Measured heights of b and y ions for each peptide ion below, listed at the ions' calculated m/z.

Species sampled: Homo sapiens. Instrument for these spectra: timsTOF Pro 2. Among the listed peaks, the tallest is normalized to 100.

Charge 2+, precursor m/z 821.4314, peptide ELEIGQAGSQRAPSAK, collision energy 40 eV
(218.150;100) y2
(372.177;59) b3
(402.235;45) y4
(629.373;82) y6
(757.432;67) y7
(844.464;64) y8
(901.485;70) y9
(972.522;84) y10
(1240.628;34) b12

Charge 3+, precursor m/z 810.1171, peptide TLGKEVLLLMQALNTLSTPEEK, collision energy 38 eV
(276.155;24) y2
(400.255;25) b4
(405.198;65) y3
(427.771;29) b8^2+
(452.735;28) y8^2+
(484.313;72) b9^2+
(502.251;100) y4
(509.756;26) y9^2+
(529.298;20) b5
(549.833;49) b10^2+
(566.298;14) y10^2+
(603.298;27) y5
(613.862;24) b11^2+
(628.366;20) b6
(649.381;60) b12^2+
(665.846;30) y12^2+
(690.330;69) y6
(705.923;33) b13^2+
(731.366;25) y13^2+
(741.451;44) b7
(762.945;27) b14^2+
(803.415;37) y7
(813.468;42) b15^2+
(844.450;37) y15^2+
(854.535;73) b8
(870.010;24) b16^2+
(900.992;26) y16^2+
(904.462;47) y8
(913.526;21) b17^2+
(967.619;52) b9
(1012.577;16) b19^2+
(1018.505;70) y9
(1098.659;19) b10
(1107.606;21) y20^2+
(1131.589;21) y10
(1202.626;21) y11
(1226.718;20) b11
(1297.755;11) b12
(1330.685;19) y12
(1410.839;12) b13
(1461.725;12) y13

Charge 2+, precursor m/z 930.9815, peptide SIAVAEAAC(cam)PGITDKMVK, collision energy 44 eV
(272.160;58) b3
(371.229;72) b4
(377.222;52) y3
(442.266;59) b5
(505.317;64) y4
(571.309;85) b6
(620.344;39) y5
(642.346;74) b7
(713.383;26) b8
(721.391;61) y6
(873.413;53) b9
(891.497;26) y8
(988.550;100) y9
(1140.572;46) b12
(1148.580;41) y10
(1219.617;20) y11
(1290.654;69) y12
(1419.697;50) y13
(1490.734;57) y14
(1660.840;31) y16

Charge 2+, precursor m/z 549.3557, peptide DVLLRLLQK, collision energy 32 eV
(215.103;88) b2
(275.171;46) y2
(441.271;63) b4
(501.340;65) y4
(597.372;59) b5
(657.441;55) y5
(710.456;57) b6
(770.525;83) y6
(823.540;86) b7
(883.609;100) y7
(951.599;72) b8
(982.677;23) y8

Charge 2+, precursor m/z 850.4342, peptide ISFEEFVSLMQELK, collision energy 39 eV
(260.197;9) y2
(348.192;16) b3
(389.239;17) y3
(477.234;15) b4
(517.298;25) y4
(606.277;12) b5
(648.339;42) y5
(753.345;4) b6
(761.423;30) y6
(848.455;100) y7
(852.414;21) b7
(939.446;15) b8
(947.523;48) y8
(1052.530;13) b9
(1094.591;19) y9
(1183.570;12) b10
(1223.634;40) y10
(1311.629;11) b11
(1352.677;25) y11
(1440.672;16) b12
(1499.745;14) y12
(1586.777;9) y13

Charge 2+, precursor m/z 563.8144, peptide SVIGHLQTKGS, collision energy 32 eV
(291.166;39) y3
(300.192;25) b3
(392.214;44) y4
(494.272;78) b5
(520.273;28) y5
(607.356;61) b6
(633.357;13) y6
(735.415;81) b7
(770.416;89) y7
(827.437;100) y8
(836.462;45) b8
(940.521;49) y9
(964.557;46) b9

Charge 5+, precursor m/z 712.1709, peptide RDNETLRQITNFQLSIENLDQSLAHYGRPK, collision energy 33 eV
(386.178;32) b3
(414.727;40) y7^2+
(443.230;39) b7^2+
(457.288;25) y4
(514.785;48) y9^2+
(515.221;30) b4
(563.802;36) b9^2+
(578.815;38) y10^2+
(614.326;40) b10^2+
(616.269;24) b5
(620.352;17) y5
(636.328;33) y11^2+
(671.347;100) b11^2+
(692.870;27) y12^2+
(744.881;26) b12^2+
(749.892;33) y13^2+
(757.410;21) y6
(808.911;43) b13^2+
(814.413;56) y14^2+
(828.448;54) y7
(865.453;30) b14^2+
(870.955;41) y15^2+
(908.969;24) b15^2+
(914.471;21) y16^2+
(965.511;28) b16^2+
(971.013;36) y17^2+
(1028.564;17) y9
(1030.032;26) b17^2+
(1035.042;3) y18^2+
(1108.577;21) y19^2+
(1156.622;8) y10

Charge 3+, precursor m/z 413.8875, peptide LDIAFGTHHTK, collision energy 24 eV
(229.118;14) b2
(385.219;59) y3
(449.730;49) y8^2+
(506.272;52) y9^2+
(522.278;50) y4
(563.786;51) y10^2+
(623.326;34) y5
(680.347;100) y6
(827.416;11) y7
(898.453;17) y8

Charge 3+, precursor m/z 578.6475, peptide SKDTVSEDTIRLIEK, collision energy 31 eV
(331.161;52) b3
(502.324;59) y4
(602.333;86) y10^2+
(651.867;77) y11^2+
(673.352;61) b12^2+
(702.391;66) y12^2+
(729.894;74) b13^2+
(759.904;100) y13^2+
(771.509;30) y6
(794.415;57) b14^2+
(823.952;69) y14^2+
(862.379;49) b8
(872.556;41) y7
(963.427;48) b9
(1116.626;43) y9
(1203.658;46) y10

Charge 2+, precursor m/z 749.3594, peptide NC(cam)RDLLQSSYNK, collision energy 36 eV
(261.156;100) y2
(424.219;79) y3
(546.209;56) b4
(598.283;70) y5
(659.293;88) b5
(772.377;99) b6
(839.426;44) y7
(900.436;95) b7
(952.510;11) y8
(987.468;60) b8
(1067.537;71) y9
(1074.500;65) b9
(1237.563;11) b10

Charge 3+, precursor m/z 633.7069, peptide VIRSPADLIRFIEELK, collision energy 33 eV
(260.197;59) y2
(389.239;35) y3
(553.346;72) b5
(580.856;95) y9^2+
(638.369;31) y10^2+
(691.419;100) b12^2+
(739.410;84) b7
(755.941;77) b13^2+
(778.435;65) y6
(820.462;78) b14^2+
(852.494;63) b8
(877.004;87) b15^2+
(965.578;57) b9

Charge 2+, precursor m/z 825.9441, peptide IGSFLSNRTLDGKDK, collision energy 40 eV
(258.145;100) b3
(390.235;57) y3
(405.213;59) b4
(447.256;56) y4
(518.297;47) b5
(776.415;39) y7
(1089.605;47) b10
(1133.591;37) y10
(1204.632;19) b11